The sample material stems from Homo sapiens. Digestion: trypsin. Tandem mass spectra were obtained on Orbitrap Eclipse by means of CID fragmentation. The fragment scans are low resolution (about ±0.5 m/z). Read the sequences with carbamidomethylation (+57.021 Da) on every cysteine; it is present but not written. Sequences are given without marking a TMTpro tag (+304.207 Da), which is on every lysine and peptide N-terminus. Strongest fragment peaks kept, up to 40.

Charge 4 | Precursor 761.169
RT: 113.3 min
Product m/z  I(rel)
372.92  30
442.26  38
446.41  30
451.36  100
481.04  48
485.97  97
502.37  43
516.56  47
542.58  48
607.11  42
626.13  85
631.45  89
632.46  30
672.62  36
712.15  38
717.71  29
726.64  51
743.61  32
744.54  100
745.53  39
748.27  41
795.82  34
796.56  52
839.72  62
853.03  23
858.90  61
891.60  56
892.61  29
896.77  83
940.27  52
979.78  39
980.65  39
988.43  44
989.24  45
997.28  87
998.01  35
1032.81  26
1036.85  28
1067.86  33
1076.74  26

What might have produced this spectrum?
GGLVLFSANSNSSCMELSKK - confident

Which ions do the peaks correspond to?
451.36 = y(1), 744.54 = b(5), 631.45 = b(4), 997.28 = y(12)^2, 626.13 = b(10)^2, 896.77 = y(10)^2, 891.60 = b(6), 940.27 = y(11)^2, 726.64 = b(12)^2, 745.53 = b(5) iso1, 446.41 = b(6)^2, 372.92 = b(5)^2, 632.46 = b(4) iso1, 717.71 = b(12)-H2O^2 or y(14)^3, 892.61 = b(6) iso1, 1036.85 = b(17)^2, 1032.81 = y(13)^2

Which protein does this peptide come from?
Phosphoribosyl pyrophosphate synthase-associated protein 2 (PRPSAP2, O60256), residues 18 to 37.

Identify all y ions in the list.
y1, y10, y11, y12 and y13.

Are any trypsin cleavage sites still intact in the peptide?
1 found, after K19.

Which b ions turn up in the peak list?
b4, b5, b6, b10, b12 and b17.